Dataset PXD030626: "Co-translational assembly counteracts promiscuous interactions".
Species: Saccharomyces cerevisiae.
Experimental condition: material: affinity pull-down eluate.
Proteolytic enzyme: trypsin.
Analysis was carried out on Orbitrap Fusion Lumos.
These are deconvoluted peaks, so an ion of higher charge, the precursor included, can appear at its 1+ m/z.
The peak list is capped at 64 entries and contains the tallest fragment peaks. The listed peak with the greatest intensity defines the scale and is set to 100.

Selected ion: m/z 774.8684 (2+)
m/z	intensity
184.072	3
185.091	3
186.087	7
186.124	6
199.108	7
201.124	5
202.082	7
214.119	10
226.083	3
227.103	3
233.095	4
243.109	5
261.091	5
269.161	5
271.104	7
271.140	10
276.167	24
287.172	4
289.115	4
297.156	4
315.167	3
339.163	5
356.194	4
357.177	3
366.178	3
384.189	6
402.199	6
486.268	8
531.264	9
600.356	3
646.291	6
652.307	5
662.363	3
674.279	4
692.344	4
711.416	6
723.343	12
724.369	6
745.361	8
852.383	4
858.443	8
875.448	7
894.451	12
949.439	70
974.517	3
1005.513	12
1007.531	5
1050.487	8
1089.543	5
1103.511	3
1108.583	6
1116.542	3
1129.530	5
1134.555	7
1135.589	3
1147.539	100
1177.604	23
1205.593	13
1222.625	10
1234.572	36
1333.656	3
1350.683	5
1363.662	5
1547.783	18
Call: GGSLSPTPEAFNDTR, probability 99%
Modified residues: none
Elemental formula: C65H101N19O25
Mass error: +0.4 ppm
Explained intensity: 53%
Bond coverage: 9 of 14
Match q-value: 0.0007
Taxon: Saccharomyces cerevisiae
Residues the ladder does not order: G1-S3, F11-D13, T14-R15
Annotation: 276.17 y2 | 652.31 y5 | 723.34 y6 | 852.38 y7 | 949.44 y8 | 1050.49 y9 | 1147.54 y10 | 1234.57 y11 | 202.08 b3 | 315.17 b4 | 402.20 b5 | 1129.53 y10-H2O | 184.07 b3-H2O | 297.16 b4-H2O | 384.19 b5-H2O | 287.17 a4 | 185.09 int SP | 199.11 int PT | 201.12 int SL | 227.10 int PE | 674.28 int PEAFND